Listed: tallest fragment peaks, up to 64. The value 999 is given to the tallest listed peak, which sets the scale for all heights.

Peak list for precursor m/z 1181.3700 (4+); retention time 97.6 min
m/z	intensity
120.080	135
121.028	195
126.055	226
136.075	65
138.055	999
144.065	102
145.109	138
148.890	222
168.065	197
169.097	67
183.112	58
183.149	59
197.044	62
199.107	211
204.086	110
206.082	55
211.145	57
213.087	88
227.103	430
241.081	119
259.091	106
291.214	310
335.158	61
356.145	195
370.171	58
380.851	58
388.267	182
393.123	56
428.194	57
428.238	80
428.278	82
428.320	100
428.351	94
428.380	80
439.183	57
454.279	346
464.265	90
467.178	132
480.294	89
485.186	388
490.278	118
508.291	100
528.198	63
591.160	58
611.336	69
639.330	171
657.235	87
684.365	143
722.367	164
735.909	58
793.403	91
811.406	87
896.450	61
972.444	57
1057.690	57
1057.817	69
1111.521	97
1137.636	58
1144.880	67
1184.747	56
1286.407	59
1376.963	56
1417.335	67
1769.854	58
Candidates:
1. (itraq4)-VTYMTAQGDPEEEVIGTVMVPGSQNNLLLK(itraq4)PLLPDTEYK(itraq4) [60%]
Fragment assignments: y1+ 291.21, y2+ 454.28, y4+ 684.37, y6+ 896.45, y17++ 1137.64, b3+ 508.29, b4+ 639.33, b6+ 811.41, b9+ 1111.52, b3-H2O+ 490.28, b5-H2O+ 722.37, b6-H2O+ 793.40, a3+ 480.29, a4+ 611.34, int(PEE) 356.15, int(PGSQ) 370.17, int(PEEE) 485.19, Y immonium 136.08, intact tag 145.11

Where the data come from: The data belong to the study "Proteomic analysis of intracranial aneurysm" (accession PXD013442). Species: Homo sapiens. Recorded for this sample: material: brain vessel tissue; groups in itraq mix: control and three intracranial aneurysm subgroups (pooled). Proteolysis was carried out with trypsin. Acquisition: HCD on LTQ Orbitrap.